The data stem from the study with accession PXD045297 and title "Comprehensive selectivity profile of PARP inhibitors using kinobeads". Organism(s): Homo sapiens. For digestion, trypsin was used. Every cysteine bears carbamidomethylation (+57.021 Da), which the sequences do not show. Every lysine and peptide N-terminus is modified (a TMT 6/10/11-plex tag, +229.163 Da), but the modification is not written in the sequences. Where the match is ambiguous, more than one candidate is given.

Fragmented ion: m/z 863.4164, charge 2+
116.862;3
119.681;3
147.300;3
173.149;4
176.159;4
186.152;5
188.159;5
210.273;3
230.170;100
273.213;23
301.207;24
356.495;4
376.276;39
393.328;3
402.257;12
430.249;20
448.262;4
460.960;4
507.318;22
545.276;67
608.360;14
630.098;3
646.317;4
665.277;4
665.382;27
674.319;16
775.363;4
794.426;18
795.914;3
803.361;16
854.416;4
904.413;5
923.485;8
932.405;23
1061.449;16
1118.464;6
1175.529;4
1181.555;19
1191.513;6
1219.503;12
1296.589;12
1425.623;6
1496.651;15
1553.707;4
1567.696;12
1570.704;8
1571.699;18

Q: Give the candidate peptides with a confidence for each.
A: AEDEEEEGTMK (prob. 0.99)

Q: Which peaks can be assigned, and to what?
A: {"230.170": "tag ion", "273.213": "a1+", "301.207": "b1+", "376.276": "y1+", "402.257": "a2+", "430.249": "b2+", "507.318": "y2+", "545.276": "b3+", "608.360": "y3+", "665.382": "y4+", "674.319": "b4+", "775.363": "a5+", "794.426": "y5+", "803.361": "b5+", "854.416": "prec-H2O++", "904.413": "a6+", "932.405": "b6+", "1061.449": "b7+", "1118.464": "b8+", "1181.555": "y8+", "1191.513": "a9+", "1219.503": "b9+", "1296.589": "y9+", "1425.623": "y10+"}

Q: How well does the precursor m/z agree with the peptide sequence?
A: The calculated value is m/z 863.4163, and the resulting error is +0.1 ppm.

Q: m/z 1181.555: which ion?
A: The signal at m/z 1181.555 corresponds to y8+, namely the last 8 residues (EEEEGTMK), charge 1+.